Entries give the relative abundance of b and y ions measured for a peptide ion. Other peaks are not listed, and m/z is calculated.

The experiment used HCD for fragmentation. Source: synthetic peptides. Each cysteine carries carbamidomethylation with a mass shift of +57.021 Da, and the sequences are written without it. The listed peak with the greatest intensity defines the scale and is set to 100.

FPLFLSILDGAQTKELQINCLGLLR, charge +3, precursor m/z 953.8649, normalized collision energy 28
175.119 | 15 "y1"
245.128 | 3 "b2"
288.203 | 9 "y2"
358.213 | 89 "b3"
401.287 | 4 "y3"
423.237 | 2 "y7(2+)"
458.309 | 17 "y4"
479.779 | 2 "y8(2+)"
505.281 | 3 "b4"
543.808 | 2 "y9(2+)"
571.393 | 8 "y5"
600.350 | 4 "y10(2+)"
618.365 | 16 "b5"
728.919 | 6 "y12(2+)"
731.423 | 21 "y6"
766.430 | 2 "b14(2+)"
779.443 | 8 "y13(2+)"
818.481 | 3 "b7"
830.951 | 2 "b15(2+)"
843.472 | 11 "y14(2+)"
845.466 | 42 "y7"
878.991 | 8 "y15(2+)"
907.501 | 43 "y16(2+)"
951.522 | 2 "b17(2+)"
958.550 | 31 "y8"
965.015 | 54 "y17(2+)"
1021.557 | 34 "y18(2+)"
1065.086 | 100 "b19(2+)"
1086.609 | 22 "y9"
1121.615 | 59 "y20(2+)"
1199.693 | 11 "y10"
1251.691 | 16 "y22(2+)"
1328.735 | 12 "y11"
1456.830 | 3 "y12"
1557.878 | 3 "y13"

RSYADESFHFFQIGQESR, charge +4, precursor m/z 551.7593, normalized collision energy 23
175.119 | 1 "y1"
196.100 | 1 "y3(2+)"
260.130 | 2 "y4(2+)"
262.151 | 7 "y2"
288.640 | 7 "y5(2+)"
297.138 | 1 "b5(2+)"
345.182 | 4 "y6(2+)"
361.659 | 2 "b6(2+)"
391.194 | 17 "y3"
405.175 | 1 "b7(2+)"
407.204 | 2 "b3"
463.207 | 2 "b11(3+)"
478.241 | 4 "b4"
505.893 | 7 "b12(3+)"
519.252 | 25 "y4"
543.588 | 1 "b13(3+)"
547.239 | 5 "b9(2+)"
562.595 | 2 "b14(3+)"
576.266 | 62 "y14(3+)"
576.274 | 62 "y5"
593.268 | 5 "b5"
620.773 | 10 "b10(2+)"
689.358 | 13 "y6"
694.307 | 32 "b11(2+)"
698.344 | 1 "y11(2+)"
722.310 | 2 "b6"
741.860 | 1 "y12(2+)"
758.336 | 100 "b12(2+)"
806.381 | 3 "y13(2+)"
814.878 | 12 "b13(2+)"
843.389 | 7 "b14(2+)"
863.895 | 1 "y14(2+)"
907.418 | 1 "b15(2+)"

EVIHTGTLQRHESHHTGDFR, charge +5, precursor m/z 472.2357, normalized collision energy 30
175.119 | 7 "y1"
298.145 | 3 "y5(2+)"
322.187 | 100 "y2"
366.675 | 18 "y6(2+)"
435.204 | 3 "y7(2+)"
437.214 | 7 "y3"
478.720 | 3 "y8(2+)"
494.236 | 25 "y4"
502.903 | 17 "y12(3+)"
540.598 | 11 "y13(3+)"
574.280 | 7 "y14(3+)"
593.287 | 14 "y15(3+)"
595.283 | 29 "y5"
621.978 | 2 "b16(3+)"
626.970 | 22 "y16(3+)"
672.656 | 3 "y17(3+)"
732.342 | 7 "y6"

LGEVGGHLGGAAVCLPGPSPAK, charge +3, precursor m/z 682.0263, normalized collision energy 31
147.113 | 21 "y1"
171.113 | 15 "b2"
218.150 | 4 "y2"
300.155 | 15 "b3"
315.203 | 12 "y3"
327.184 | 16 "y7(2+)"
456.245 | 4 "b5"
474.749 | 8 "b11(2+)"
499.287 | 7 "y5"
510.267 | 11 "b12(2+)"
556.309 | 13 "y6"
650.326 | 9 "b7"
653.362 | 100 "y7"
763.410 | 9 "b8"
766.446 | 14 "y8"
823.428 | 11 "y18(2+)"
877.453 | 8 "b10"
926.476 | 20 "y9"
937.483 | 10 "y20(2+)"
949.483 | 11 "b21(2+)"
965.994 | 16 "y21(2+)"
1019.527 | 18 "b12"
1118.595 | 13 "b13"
1278.626 | 7 "b14"

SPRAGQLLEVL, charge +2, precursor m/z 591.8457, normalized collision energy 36
132.102 | 11 "y1"
231.170 | 18 "y2"
299.159 | 5 "b6(2+)"
341.193 | 3 "b3"
355.701 | 14 "b7(2+)"
360.213 | 1 "y3"
412.243 | 5 "b8(2+)"
469.252 | 2 "b5"
476.764 | 2 "b9(2+)"
597.310 | 31 "b6"
710.394 | 76 "b7"
823.478 | 33 "b8"
952.521 | 100 "b9"
998.599 | 1 "y9"
1051.589 | 3 "b10"

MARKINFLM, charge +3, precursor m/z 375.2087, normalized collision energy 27
150.058 | 100 "y1"
203.085 | 6 "b2"
263.142 | 2 "y2"
357.708 | 7 "b6(2+)"
431.242 | 34 "b7(2+)"
487.281 | 8 "b4"
487.784 | 29 "b8(2+)"
496.789 | 4 "y8(2+)"
600.365 | 13 "b5"
714.408 | 22 "b6"
861.476 | 9 "b7"